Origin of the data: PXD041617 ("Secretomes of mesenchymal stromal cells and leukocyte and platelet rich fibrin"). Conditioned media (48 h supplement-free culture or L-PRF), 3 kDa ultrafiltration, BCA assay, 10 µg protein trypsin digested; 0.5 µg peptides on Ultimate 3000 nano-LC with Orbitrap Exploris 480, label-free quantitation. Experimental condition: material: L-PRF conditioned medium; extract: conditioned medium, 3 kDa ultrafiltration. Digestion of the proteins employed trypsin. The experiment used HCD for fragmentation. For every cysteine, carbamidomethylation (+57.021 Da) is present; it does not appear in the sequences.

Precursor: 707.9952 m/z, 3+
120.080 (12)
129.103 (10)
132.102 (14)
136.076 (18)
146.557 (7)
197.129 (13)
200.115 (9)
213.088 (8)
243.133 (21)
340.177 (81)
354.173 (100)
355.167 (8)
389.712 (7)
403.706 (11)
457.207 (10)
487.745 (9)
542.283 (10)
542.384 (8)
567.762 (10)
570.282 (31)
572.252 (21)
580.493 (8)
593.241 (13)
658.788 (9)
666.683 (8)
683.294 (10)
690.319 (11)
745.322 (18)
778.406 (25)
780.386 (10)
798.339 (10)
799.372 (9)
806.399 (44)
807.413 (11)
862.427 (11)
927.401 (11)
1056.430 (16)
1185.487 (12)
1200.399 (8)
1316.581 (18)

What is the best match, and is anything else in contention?
(carb)-RPCLHVPACKDPEEEEL (0.85); alternatively other (0.15)

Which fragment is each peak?
132.102 is y1 | 197.129 is int(VP) | 200.115 is b1 | 213.088 is int(DP) | 243.133 is y2-H2O | 354.173 is b5²⁺ | 403.706 is b6²⁺ | 487.745 is b8²⁺ | 542.283 is a4 | 567.762 is b9²⁺ | 570.282 is b4 | 572.252 is int(PACKD) | 658.788 is y11²⁺ | 690.319 is b5-NH3 | 745.322 is y6 | 806.399 is b6 | 1316.581 is y11